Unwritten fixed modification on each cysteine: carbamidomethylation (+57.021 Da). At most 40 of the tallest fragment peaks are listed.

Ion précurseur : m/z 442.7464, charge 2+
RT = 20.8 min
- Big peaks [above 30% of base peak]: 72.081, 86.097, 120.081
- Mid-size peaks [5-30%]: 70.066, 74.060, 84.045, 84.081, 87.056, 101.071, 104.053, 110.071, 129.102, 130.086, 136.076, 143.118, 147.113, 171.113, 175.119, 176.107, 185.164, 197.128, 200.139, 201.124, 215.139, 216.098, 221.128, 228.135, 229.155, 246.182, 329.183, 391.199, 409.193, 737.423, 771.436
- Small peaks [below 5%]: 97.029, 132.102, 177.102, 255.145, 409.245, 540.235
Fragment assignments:
- y1, 147.113
- y2, 246.182
- y3, 409.245
- y6, 737.423
- y1-H2O, 129.102
- y1-NH3, 130.086
- y2-NH3, 229.155
- a2, 221.128
- internal-NL-CO, 200.139
- internal-TN, 216.098
- internal-NL, 228.135
- internal-TNL, 329.183
- internal-NLY, 391.199
- imm. V, 72.081
- imm. T, 74.060
- imm. K-NH3, 84.081
- imm. L/I, 86.097
- imm. N, 87.056
- imm. F, 120.081
- imm. Y, 136.076
First choice: FTNLYVK
Posterior probability: 98%
Modified residues: none
Intensity explained: 72%
Bond coverage: 4 of 6
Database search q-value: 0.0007
Protein match: Polyadenylate-binding protein (PF3D7_1224300, Q8I5H4)
Protein positions: 192-198

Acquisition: The biological material was derived from Plasmodium falciparum 3D7. Enzymatic digestion was performed using trypsin. Instrument: Q Exactive HF; fragmentation: HCD.